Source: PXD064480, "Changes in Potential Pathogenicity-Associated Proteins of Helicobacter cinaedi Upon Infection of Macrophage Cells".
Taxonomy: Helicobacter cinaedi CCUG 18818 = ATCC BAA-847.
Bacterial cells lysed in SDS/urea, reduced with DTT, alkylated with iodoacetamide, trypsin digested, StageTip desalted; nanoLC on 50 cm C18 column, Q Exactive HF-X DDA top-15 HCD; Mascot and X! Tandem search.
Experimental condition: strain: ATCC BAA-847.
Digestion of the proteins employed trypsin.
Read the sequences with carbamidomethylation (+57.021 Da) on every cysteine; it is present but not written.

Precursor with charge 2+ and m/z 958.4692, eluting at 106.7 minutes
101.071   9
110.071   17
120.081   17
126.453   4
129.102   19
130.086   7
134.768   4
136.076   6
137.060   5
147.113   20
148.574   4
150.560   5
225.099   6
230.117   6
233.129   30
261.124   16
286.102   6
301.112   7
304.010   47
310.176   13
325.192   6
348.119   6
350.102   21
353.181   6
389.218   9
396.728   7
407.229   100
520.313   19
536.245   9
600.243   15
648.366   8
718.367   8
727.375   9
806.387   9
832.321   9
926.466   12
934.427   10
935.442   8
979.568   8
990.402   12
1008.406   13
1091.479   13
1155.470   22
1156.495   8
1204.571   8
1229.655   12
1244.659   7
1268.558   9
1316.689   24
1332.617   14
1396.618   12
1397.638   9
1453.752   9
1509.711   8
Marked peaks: 147.11: y1, 310.18: y2, 407.23: y3, 520.31: y4, 648.37: y5, 979.57: y8, 1229.66: y10, 1316.69: y11, 1453.75: y12, 727.38: y12²⁺, 350.10: b3, 600.24: b5, 1008.41: b9, 1155.47: b10, 1268.56: b11, 1396.62: b12, 1509.71: b13, 129.10: y1-H2O, 130.09: y1-NH3, 389.22: y3-H2O, 718.37: y12-H2O²⁺, 286.10: b3-CH4SO, 536.25: b5-CH4SO, 832.32: b7-H2O, 990.40: b9-H2O, 1091.48: b10-CH4SO, 1332.62: b12-CH4SO, 926.47: prec-CH4SO²⁺, 225.10: int. HS, 261.12: int. M[Oxidation]I, 101.07: immonium Q, 110.07: immonium H, 120.08: immonium F, 136.08: immonium Y
Ranking:
- DSM[Oxidation]IHSYSAFIQLPYK: very high
Mods: oxidation on M3; Chemical formula: C88H130N20O26S; Precursor error: +2.7 ppm; Explained intensity: 72%; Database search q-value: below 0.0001